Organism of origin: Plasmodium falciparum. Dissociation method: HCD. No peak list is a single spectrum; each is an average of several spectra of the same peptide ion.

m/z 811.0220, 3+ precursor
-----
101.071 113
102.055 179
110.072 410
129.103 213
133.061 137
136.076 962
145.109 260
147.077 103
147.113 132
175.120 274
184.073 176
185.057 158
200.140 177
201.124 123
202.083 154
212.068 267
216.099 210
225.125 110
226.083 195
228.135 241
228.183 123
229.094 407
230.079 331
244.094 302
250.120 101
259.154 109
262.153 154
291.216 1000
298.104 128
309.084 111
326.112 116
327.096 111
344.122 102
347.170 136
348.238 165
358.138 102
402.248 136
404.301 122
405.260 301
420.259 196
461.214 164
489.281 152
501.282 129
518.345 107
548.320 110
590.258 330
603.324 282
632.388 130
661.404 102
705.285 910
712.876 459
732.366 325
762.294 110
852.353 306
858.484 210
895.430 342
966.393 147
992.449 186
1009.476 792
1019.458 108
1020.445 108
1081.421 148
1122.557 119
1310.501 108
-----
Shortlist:
  [iTRAQ4plex]-SDNEDFNDNNINYENNLSR: very high, 99%
PTMs: an iTRAQ 4-plex tag on the N-terminus | Elemental formula: C96[13C]3H147N30[15N]O41 | Calculated mass: 2430.0442 Da | Backbone bonds with an ion: 15 of 18 | Residues the ladder does not order: S1-D2, N16-L17
Ion assignments: 102.055: immonium E; 136.076: immonium Y; 145.109: tag ion; 175.120: y(1)+; 262.153: y(2)+; 344.122: int(NDN); 347.170: b(2)+; 358.138: int(ENN); 461.214: b(3)+; 489.281: y(4)+; 590.258: b(4)+; 603.324: y(5)+; 705.285: b(5)+; 732.366: y(6)+; 852.353: b(6)+; 895.430: y(7)+; 966.393: b(7)+; 992.449: y(8)-NH3+; 1009.476: y(8)+; 1081.421: b(8)+; 1122.557: y(9)+